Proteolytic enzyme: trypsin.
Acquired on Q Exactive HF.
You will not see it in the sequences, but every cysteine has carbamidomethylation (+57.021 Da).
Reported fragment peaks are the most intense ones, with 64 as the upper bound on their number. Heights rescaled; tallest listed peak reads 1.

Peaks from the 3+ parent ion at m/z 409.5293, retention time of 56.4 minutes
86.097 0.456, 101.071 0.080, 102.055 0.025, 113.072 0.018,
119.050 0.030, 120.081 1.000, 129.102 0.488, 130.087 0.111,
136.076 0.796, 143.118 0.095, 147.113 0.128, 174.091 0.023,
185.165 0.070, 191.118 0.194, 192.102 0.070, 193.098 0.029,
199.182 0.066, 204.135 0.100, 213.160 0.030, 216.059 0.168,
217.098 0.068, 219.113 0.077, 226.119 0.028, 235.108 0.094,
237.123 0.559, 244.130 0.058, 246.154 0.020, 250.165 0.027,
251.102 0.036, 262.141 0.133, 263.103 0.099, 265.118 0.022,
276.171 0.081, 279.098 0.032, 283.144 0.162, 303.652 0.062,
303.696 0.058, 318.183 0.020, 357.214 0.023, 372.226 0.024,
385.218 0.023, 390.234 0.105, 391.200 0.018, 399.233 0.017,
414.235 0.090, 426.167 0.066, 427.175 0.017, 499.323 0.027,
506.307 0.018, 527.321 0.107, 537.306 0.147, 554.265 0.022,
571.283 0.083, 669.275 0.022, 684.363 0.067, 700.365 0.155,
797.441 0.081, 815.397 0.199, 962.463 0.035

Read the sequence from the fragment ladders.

Taking the precursor at m/z 409.5293 with its charge of 3+, we get a neutral mass of 1225.566 Da.

Here is the y series, read from the C-terminus and starting from water plus a proton (19.018):
y1 147.113: +128.095 = K
y2 262.141: +115.028 = D
y3 390.234: +128.093 = K
y4 537.306: +147.072 = F
y5 700.365: +163.059 = Y
y6 815.397: +115.032 = D
y7 962.463: +147.066 = F
The whole peptide (MH+) lies 264.11 above the last y ion, matching possibly T + Y (order not shown)

So far the sequence reads (264.11 Da)FDYFKDK, with masses in place of the unread parts.

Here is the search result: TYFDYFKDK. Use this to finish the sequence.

Gap 264.11 -> TY (264.111)
Total: 1225.566 Da calculated, 1225.566 Da from the precursor.

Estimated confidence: 0.99
Fragment ions: 147.113 (y1 +K), 262.141 (y2 +D), 390.234 (y3 +K), 537.306 (y4 +F), 700.365 (y5 +Y), 815.397 (y6 +D), 962.463 (y7 +F), 265.118 (b2 +TY), 129.102 (y1-18), 130.087 (y1-17), 244.130 (y2-18), 372.226 (y3-18), 554.265 (y8-18^2+), 237.123 (a2), 235.108 (int FD-28), 251.102 (int DY-28), 263.103 (int FD), 276.171 (int FK), 279.098 (int DY), 391.200 (int FKD), 426.167 (int YFD), 120.081 (immonium F), 136.076 (immonium Y)